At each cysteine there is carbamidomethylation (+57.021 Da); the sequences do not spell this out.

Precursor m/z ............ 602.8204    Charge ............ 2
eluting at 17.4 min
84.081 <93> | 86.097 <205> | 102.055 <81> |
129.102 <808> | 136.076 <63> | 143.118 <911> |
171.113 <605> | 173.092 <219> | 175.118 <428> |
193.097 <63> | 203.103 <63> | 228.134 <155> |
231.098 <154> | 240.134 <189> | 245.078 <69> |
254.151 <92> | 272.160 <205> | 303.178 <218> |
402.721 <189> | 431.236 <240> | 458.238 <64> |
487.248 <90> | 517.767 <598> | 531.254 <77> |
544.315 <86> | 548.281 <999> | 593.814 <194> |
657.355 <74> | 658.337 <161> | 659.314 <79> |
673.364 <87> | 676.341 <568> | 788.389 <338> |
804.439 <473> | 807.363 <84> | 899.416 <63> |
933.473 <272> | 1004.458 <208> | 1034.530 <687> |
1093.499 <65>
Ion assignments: none made
Best match: unidentified
Neutral mass: 1203.626 Da

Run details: The digestion used trypsin. Measured on Q Exactive HF.